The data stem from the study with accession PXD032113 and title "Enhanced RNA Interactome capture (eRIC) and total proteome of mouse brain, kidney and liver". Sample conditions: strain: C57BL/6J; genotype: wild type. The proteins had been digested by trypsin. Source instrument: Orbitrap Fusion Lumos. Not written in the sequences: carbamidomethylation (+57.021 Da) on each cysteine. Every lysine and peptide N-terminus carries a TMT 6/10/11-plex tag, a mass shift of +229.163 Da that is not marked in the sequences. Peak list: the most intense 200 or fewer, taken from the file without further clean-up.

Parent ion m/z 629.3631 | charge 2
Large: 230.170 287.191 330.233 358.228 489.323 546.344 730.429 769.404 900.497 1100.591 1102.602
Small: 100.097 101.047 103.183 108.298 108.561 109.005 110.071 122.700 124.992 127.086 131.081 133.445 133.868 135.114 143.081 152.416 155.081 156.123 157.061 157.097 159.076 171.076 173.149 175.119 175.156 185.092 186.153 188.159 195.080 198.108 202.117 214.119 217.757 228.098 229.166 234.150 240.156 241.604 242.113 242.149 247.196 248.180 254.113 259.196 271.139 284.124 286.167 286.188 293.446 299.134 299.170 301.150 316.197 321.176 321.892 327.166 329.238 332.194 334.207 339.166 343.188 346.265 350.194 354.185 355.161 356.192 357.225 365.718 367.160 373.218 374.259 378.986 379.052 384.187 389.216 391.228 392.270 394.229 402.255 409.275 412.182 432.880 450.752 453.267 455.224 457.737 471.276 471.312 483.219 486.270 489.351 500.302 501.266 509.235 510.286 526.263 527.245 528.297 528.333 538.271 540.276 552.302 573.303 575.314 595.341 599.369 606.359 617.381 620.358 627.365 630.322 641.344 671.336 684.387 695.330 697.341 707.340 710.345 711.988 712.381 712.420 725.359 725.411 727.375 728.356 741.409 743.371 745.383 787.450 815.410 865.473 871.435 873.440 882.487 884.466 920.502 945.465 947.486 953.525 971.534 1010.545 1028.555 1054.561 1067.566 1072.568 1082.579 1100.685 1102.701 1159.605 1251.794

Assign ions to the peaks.
489.323 is y_2 +P(ox)K, 546.344 is y_3 +G, 617.381 is y_4 +A, 730.429 is y_5 +P(ox), 365.718 is y_5^2, 787.450 is y_6 +G, 394.229 is y_6^2, 900.497 is y_7 +P(ox), 450.752 is y_7^2, 971.534 is y_8 +A, 486.270 is y_8^2, 287.191 is b_1 +G, 358.228 is b_2 +A, 471.276 is b_3 +P(ox), 528.297 is b_4 +G, 641.344 is b_5 +P(ox), 712.381 is b_6 +A, 769.404 is b_7 +G, 471.312 is y_2-H2O, 528.333 is y_3-H2O, 599.369 is y_4-H2O, 453.267 is b_3-H2O, 510.286 is b_4-H2O, 259.196 is a_1, 330.233 is a_2, 500.302 is a_4, 684.387 is a_6, 741.409 is a_7, 620.358 is prec-H2O^2, 143.081 is P(ox)G-CO internal, 157.097 is AP(ox)-CO internal, 171.076 is P(ox)G internal, 185.092 is AP(ox) internal, 242.113 is AP(ox)G internal, 284.124 is P(ox)GP(ox) internal, 299.134 is GP(ox)AG internal, 355.161 is AP(ox)GP(ox) internal, 412.182 is P(ox)GP(ox)AG internal, 230.170 is intact tag

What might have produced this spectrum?
GAP(ox)GP(ox)AGP(ox)K
Est. probability: 0.90

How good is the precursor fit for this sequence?
Against the calculated m/z of 629.3638, the error is -1.1 ppm.

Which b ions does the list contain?
b1, b2, b3, b4, b5, b6 and b7.

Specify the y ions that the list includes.
y2, y3, y4, y5, y6, y7 and y8.

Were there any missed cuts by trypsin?
No missed sites.